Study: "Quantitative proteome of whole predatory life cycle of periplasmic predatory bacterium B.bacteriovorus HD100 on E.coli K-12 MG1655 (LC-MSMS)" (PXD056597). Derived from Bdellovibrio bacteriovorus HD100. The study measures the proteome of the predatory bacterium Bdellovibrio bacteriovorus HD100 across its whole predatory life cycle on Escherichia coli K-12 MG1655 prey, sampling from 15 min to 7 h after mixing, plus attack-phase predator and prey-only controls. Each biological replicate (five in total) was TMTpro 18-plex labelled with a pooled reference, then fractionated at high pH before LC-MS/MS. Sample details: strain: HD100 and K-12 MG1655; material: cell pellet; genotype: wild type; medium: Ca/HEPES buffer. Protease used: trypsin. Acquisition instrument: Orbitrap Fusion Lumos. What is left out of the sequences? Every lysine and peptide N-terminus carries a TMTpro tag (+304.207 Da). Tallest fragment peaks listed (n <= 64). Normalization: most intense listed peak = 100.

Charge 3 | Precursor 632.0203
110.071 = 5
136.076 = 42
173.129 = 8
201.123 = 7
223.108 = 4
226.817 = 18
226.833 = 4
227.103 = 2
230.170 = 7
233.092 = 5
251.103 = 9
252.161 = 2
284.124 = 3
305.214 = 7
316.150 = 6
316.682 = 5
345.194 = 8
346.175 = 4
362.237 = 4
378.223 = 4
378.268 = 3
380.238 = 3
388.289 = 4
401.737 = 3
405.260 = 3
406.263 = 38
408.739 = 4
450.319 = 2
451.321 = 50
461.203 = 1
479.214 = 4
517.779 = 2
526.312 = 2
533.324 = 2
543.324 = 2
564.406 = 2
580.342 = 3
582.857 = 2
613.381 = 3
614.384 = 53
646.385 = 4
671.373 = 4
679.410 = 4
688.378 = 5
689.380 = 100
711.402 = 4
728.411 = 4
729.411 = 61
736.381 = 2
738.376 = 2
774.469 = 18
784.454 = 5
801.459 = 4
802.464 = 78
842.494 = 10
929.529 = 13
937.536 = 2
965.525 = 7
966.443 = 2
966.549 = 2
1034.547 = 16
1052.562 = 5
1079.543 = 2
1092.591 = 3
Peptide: TPEGLYSIDYK [0.65]; or TPEGIYSIDYK [0.30]
These differ only by I and L, which have the same mass.
Annotation (first sequence):
451.321,y1
614.384,y2
729.411,y3
842.494,y4
929.529,y5
1092.591,y6
406.263,b1
689.380,b4
802.464,b5
965.525,b6
1052.562,b7
711.402,y3-H2O
736.381,y10-NH3^2
671.373,b4-H2O
784.454,b5-H2O
1034.547,b7-H2O
378.268,a1
774.469,a5
937.536,a6
173.129,internal SI-CO
201.123,internal SI
223.108,internal YS-CO
227.103,internal PE
233.092,internal YS-H2O
251.103,internal YS
284.124,internal PEG
316.150,internal SID
479.214,internal YSID
136.076,immonium Y
305.214,intact tag